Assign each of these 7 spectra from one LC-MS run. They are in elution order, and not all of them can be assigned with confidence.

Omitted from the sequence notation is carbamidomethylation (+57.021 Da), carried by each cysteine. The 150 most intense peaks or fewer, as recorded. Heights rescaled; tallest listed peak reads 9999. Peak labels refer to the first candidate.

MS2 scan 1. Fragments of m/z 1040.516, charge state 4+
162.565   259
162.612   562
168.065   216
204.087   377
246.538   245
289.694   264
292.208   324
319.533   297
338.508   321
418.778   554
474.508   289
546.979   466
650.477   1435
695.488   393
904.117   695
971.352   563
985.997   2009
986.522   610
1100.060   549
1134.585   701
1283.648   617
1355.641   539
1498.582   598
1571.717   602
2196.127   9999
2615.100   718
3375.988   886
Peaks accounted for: -
Top candidate: unidentified
Precursor neutral mass: 4158.035 Da

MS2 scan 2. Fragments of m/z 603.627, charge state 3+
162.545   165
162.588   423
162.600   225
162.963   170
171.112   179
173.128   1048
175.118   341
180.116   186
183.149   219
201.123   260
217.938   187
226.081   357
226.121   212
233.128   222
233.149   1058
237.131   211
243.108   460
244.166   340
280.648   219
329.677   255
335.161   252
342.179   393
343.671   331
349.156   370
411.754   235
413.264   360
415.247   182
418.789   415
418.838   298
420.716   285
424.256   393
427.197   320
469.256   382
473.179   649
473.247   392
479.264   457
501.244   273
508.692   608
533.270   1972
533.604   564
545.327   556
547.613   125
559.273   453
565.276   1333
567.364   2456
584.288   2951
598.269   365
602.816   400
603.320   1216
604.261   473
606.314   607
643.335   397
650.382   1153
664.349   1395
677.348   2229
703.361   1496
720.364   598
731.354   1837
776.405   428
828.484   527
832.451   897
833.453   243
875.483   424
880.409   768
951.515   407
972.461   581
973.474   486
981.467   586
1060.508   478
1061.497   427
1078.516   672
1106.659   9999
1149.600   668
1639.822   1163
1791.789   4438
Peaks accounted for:
mz,ion
244.166,y2
880.409,y8
981.467,y9
1078.516,y10
584.288,b5
731.354,b6
424.256,y4-H2O
1060.508,y10-H2O
1061.497,y10-NH3
703.361,a6
Top candidate: GRQNQFPTGTLS(+79.97)PTPK
Confidence in the match: 40%
Also possible: GRQNQFPTGTLSPT(+79.97)PK [15%]
The fragments leave the site open.
Precursor neutral mass: 1807.859 Da

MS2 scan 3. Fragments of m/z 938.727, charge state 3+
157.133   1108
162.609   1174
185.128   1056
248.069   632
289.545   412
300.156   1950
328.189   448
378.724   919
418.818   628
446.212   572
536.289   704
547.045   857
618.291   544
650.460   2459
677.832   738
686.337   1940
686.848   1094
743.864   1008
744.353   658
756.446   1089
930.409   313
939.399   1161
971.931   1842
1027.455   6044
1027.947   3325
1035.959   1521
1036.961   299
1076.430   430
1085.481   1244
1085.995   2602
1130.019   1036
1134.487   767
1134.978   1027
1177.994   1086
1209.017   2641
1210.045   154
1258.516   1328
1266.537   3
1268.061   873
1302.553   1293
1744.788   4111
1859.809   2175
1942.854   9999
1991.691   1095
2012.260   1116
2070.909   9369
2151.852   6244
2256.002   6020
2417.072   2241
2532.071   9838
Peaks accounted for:
mz,ion
756.446,y6
378.724,y6++
536.289,y8++
686.337,y11++
743.864,y12++
1744.788,y14
1859.809,y15
930.409,y15++
1134.487,y18++
1177.994,y19++
185.128,b2
300.156,b3
677.832,y11-NH3++
1942.854,y16-H3PO4
971.931,y16-H3PO4++
2070.909,y17-H3PO4
2151.852,y17-NH3
1035.959,y17-H3PO4++
1076.430,y17-NH3++
1085.481,y18-H3PO4++
1209.017,y20-H3PO4++
2532.071,y21-H3PO4
1266.537,y21-H3PO4++
157.133,a2
248.069,int CS
Top candidate: IADCSVQT(+79.97)DEEDQGDWESQPIRR
Confidence in the match: 85%
Also possible: IADCSVQT(+79.97)DEEDQGEWDSQPIRR [10%]
The fragments do not clearly separate these candidates.
PTMs: phosphorylation on T8
Elemental formula: C111H173N34O48PS
Share of listed intensity explained: 62%
Precursor neutral mass: 2813.159 Da

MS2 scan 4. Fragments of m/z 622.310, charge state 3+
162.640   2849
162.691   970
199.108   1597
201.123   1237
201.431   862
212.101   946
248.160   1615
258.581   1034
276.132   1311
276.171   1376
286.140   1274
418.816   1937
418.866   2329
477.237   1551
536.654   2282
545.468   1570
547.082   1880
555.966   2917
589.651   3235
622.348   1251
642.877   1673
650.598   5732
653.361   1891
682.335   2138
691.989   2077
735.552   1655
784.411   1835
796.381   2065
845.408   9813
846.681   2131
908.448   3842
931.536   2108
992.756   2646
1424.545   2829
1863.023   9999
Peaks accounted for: -
Top candidate: unknown
Precursor neutral mass: 1863.908 Da

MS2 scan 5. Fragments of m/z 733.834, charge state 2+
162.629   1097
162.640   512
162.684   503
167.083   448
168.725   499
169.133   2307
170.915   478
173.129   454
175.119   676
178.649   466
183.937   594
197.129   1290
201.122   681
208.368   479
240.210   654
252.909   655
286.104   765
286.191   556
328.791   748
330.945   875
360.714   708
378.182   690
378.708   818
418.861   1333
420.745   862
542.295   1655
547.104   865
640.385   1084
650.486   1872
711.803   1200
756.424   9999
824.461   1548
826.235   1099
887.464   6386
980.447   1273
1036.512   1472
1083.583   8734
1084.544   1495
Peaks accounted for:
mz,ion
175.119,y1
756.424,y6
887.464,y7
1083.583,y9
542.295,y9++
286.104,b3-H3PO4
169.133,int PV-CO
197.129,int PV
Top candidate: S(+79.97)SEPVMPEEILR
Confidence in the match: 50%
Also possible: SS(+79.97)EPVMPEEILR [30%]
The fragments leave the site open.
Precursor neutral mass: 1465.653 Da

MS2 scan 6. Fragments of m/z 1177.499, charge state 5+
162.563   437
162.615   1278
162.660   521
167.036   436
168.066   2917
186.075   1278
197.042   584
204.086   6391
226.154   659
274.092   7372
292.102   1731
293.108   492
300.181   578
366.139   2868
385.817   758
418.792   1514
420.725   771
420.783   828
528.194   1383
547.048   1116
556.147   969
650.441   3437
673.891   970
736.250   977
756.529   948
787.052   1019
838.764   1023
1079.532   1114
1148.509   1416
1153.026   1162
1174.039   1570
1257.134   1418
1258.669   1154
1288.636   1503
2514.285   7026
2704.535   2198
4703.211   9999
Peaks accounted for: -
Top candidate: no peptide assigned
Precursor neutral mass: 5882.459 Da

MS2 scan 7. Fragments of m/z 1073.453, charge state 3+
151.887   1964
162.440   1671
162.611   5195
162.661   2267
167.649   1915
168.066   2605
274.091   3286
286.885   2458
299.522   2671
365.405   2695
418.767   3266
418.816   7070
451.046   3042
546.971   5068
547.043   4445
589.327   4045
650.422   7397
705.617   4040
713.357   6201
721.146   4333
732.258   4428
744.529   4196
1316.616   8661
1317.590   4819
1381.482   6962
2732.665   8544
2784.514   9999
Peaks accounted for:
mz,ion
713.357,y6
1316.616,y12
1381.482,b13
Top candidate: DGPMCMFDNQGGAPNYFPNSFSAPDTQPR
Confidence in the match: 60%
Also possible: none in contention
Precursor neutral mass: 3217.337 Da

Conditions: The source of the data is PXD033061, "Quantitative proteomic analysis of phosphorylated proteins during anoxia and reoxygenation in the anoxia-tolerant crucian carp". The material is from Carassius carassius. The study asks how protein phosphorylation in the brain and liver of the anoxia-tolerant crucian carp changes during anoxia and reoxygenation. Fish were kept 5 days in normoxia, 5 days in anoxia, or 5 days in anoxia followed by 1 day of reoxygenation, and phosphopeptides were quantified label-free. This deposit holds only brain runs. Conditions of this sample: material: brain; extract: phosphopeptides (TiO2 enrichment). Protease for the digest: trypsin. Run on Q Exactive.